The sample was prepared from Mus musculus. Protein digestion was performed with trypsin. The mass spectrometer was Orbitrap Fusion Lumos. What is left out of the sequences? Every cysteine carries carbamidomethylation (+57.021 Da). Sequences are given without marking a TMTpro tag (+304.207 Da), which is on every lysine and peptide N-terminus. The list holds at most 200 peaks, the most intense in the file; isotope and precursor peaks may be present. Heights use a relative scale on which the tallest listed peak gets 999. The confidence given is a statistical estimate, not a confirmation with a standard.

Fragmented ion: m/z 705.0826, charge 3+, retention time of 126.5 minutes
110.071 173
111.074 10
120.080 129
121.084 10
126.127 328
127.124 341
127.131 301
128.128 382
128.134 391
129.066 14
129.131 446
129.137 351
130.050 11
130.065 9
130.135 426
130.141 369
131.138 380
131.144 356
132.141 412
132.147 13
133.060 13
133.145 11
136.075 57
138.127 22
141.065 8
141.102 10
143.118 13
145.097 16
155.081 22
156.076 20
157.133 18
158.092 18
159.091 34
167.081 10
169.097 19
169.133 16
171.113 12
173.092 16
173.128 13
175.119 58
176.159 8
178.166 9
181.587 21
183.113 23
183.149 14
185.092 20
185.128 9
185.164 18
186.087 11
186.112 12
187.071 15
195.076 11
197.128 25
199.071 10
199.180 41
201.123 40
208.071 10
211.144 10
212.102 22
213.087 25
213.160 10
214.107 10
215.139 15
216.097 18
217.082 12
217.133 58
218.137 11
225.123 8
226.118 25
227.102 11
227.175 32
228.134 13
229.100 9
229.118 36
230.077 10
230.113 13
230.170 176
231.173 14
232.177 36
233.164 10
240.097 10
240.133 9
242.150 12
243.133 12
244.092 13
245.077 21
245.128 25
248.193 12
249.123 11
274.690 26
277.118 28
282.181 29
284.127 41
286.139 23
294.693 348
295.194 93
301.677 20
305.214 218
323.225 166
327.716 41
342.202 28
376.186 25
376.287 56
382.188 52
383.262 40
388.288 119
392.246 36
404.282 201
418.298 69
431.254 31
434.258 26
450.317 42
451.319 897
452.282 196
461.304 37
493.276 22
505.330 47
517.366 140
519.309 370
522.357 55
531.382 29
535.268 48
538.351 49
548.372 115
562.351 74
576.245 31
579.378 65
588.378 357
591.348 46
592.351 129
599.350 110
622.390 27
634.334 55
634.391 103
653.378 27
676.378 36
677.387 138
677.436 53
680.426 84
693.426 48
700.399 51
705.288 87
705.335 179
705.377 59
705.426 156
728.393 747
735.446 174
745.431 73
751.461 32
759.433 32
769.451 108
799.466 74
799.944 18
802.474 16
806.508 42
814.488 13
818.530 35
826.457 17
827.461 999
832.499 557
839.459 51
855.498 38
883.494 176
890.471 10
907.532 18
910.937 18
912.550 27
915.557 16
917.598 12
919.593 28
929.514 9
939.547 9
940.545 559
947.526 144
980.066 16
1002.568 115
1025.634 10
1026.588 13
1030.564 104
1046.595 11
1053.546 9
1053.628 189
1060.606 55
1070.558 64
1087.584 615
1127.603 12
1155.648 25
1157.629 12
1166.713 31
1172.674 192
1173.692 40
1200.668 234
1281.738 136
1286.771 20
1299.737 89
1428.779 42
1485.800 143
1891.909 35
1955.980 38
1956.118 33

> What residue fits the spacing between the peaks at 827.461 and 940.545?
Gap of 113.084 observed, consistent with residue mass 113.084 for leucine or isoleucine (L/I).

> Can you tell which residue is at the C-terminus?
K = lysine.

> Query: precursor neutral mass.
By the relation M = (m/z − 1.00728) × 3, M is 2112.226 Da.

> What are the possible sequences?
  FFEVILIDPFHK, high

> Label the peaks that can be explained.
110.071 = H immonium, 111.074 = H immonium M+1, 120.080 = F immonium, 121.084 = F immonium M+1, 126.127 = tag reporter, 127.124 = tag reporter, 127.131 = tag reporter, 128.128 = tag reporter, 128.134 = tag reporter, 129.131 = tag reporter, 129.137 = tag reporter, 130.135 = tag reporter, 130.141 = tag reporter, 131.138 = tag reporter, 131.144 = tag reporter, 132.141 = tag reporter, 132.147 = tag reporter, 133.145 = tag reporter, 185.092 = DP-CO internal, 185.164 = VI-CO internal, 199.180 = IL-CO internal, 201.123 = EV-CO internal, 213.087 = DP internal, 213.160 = VI internal, 217.133 = PF-CO internal, 218.137 = PF-CO internal M+1, 227.175 = IL internal, 229.118 = EV internal, 245.128 = PF internal, 249.123 = FE-CO internal, 277.118 = FE internal, 294.693 = y2++, 295.194 = y2++ M+1, 305.214 = cleaved tag, 342.202 = EVI internal, 376.186 = FEV internal, 382.188 = PFH internal, 451.319 = y1, 452.282 = b1, 588.378 = y2, 599.350 = b2, 693.426 = y9++, 700.399 = a3, 728.393 = b3, 735.446 = y3, 799.466 = a4, 814.488 = y4-H2O, 827.461 = b4, 832.499 = y4, 912.550 = a5, 929.514 = y5-H2O, 940.545 = b5, 947.526 = y5, 1025.634 = a6, 1053.628 = b6, 1060.606 = y6, 1166.713 = b7, 1173.692 = y7, 1281.738 = b8, 1286.771 = y8